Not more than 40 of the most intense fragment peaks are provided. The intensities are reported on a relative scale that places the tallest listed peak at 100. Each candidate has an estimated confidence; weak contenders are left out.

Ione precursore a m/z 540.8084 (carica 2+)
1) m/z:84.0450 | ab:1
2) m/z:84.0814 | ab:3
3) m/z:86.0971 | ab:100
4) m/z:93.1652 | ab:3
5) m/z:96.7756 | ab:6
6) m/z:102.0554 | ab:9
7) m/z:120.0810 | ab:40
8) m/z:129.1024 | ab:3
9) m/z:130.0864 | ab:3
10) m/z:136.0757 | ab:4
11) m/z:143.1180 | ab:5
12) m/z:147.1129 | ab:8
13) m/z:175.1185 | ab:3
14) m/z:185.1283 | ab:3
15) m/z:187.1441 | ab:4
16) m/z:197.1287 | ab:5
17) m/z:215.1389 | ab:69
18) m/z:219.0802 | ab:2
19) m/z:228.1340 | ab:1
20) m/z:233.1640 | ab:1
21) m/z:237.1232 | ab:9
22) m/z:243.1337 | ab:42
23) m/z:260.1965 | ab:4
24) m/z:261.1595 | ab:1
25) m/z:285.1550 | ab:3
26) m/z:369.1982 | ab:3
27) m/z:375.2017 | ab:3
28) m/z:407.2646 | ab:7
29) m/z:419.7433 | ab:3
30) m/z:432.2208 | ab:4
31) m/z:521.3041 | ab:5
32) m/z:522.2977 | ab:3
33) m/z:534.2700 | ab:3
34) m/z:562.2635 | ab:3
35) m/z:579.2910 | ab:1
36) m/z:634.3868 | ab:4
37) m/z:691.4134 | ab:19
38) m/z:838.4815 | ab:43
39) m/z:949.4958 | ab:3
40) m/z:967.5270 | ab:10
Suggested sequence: LEFGLNFLK
Estimated confidence: 0.99
Modifications: none | Monoisotopic mass: 1079.6015 Da | Error: +0.7 ppm | Backbone bonds with an ion: 8 of 8
Labelled peaks: 147.1129 y1; 260.1965 y2; 407.2646 y3; 521.3041 y4; 261.1595 y4^2; 634.3868 y5; 691.4134 y6; 838.4815 y7; 419.7433 y7^2; 967.5270 y8; 243.1337 b2; 129.1024 y1-H2O; 130.0864 y1-NH3; 215.1389 a2; 228.1340 internal LN; 285.1550 internal GLN; 375.2017 internal LNF; 432.2208 internal FGLN; 84.0450 E-H2O immonium; 84.0814 K-NH3 immonium; 86.0971 L/I immonium; 102.0554 E immonium; 120.0810 F immonium

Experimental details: Proteolytic enzyme: trypsin. The peptide ions were fragmented by HCD; the mass spectrometer was Q Exactive.